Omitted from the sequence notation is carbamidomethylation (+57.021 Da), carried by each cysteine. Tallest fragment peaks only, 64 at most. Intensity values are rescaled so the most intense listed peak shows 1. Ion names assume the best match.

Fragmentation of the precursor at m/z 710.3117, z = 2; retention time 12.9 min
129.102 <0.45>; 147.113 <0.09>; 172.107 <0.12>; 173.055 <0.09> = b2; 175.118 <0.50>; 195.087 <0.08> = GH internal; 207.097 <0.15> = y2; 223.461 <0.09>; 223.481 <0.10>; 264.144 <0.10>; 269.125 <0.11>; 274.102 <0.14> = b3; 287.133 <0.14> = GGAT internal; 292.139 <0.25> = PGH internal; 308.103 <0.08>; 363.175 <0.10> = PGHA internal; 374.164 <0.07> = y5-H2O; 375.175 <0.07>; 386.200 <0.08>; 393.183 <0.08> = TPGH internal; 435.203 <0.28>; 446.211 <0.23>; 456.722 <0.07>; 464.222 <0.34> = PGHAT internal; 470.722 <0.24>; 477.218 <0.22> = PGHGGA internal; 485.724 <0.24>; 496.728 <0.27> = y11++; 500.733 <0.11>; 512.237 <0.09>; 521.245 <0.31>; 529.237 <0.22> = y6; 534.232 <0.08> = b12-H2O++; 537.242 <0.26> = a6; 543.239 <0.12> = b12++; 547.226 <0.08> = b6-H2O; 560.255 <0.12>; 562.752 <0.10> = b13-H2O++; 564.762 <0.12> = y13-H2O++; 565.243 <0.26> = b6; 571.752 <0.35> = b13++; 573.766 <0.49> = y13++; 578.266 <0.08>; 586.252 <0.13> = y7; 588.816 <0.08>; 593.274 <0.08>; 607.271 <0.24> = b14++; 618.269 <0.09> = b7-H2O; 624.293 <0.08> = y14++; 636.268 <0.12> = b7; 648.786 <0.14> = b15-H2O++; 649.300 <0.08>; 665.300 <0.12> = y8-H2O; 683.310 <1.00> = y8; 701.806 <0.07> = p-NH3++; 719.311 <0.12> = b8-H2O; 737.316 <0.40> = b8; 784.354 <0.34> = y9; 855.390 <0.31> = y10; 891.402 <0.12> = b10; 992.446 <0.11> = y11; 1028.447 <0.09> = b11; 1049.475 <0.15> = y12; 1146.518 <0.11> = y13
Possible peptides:
1. GDTPGHATPGHGGATS [0.99]
Calculated mass: 1418.6175 Da; Explained intensity: 67%

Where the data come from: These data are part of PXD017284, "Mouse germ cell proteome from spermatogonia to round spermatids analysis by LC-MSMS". The sample derives from Mus musculus. The sample: material: male germ cells; time: round spermatids; fraction: fraction 1. Digestion enzyme: trypsin. The instrument was Q Exactive HF, and the fragmentation method was HCD.